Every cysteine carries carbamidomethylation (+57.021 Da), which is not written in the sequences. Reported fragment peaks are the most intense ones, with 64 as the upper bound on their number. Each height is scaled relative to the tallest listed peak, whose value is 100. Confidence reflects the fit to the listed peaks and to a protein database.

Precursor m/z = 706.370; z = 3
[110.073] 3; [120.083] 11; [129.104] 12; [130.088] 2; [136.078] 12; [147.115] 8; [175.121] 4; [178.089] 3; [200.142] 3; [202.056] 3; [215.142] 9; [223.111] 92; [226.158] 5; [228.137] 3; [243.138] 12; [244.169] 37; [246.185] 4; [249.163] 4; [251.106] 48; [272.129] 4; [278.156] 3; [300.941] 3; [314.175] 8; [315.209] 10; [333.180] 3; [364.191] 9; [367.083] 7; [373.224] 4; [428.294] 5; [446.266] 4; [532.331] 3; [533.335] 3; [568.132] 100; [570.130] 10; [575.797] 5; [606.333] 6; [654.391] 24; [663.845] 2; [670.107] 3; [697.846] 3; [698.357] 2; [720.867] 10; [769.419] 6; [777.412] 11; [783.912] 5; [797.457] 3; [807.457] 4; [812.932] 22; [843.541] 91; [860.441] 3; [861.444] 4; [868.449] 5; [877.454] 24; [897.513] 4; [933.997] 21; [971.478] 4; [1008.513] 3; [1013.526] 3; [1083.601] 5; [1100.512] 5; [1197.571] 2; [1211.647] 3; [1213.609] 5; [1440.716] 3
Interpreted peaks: 147.115 y1; 244.169 y2; 315.209 y3; 428.294 y4; 654.391 y6; 769.419 y7; 897.513 y8; 1083.601 y9; 1211.647 y11; 606.333 y11++; 663.845 y12++; 720.867 y13++; 777.412 y14++; 812.932 y15++; 877.454 y16++; 933.997 y17++; 251.106 b2; 364.191 b3; 129.104 y1-H2O; 130.088 y1-NH3; 226.158 y2-H2O; 868.449 y16-H2O++; 223.111 a2; 200.142 int(LN-CO); 215.142 int(LE-CO); 228.137 int(LN); 243.138 int(LE); 314.175 int(LEA); 136.078 immonium Y
Proposed peptides:
1. SYLEALNDGAWKDPEIAPK [0.99]
PTMs: none | Chemical formula: C96H145N23O31 | Monoisotopic mass: 2116.0477 Da | Cleavages seen: 15 of 18 | Protein match: histidine kinase (walK, A0A5E9H107) | Location: 395-413 | Observed mass: 2116.088 Da | Order not shown by the fragments: S1-Y2, G9-A10, P14-E15

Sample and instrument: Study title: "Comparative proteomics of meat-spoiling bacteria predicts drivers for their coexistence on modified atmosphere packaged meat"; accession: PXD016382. Protease for the digest: trypsin. Instrument: Q Exactive HF-X, HCD.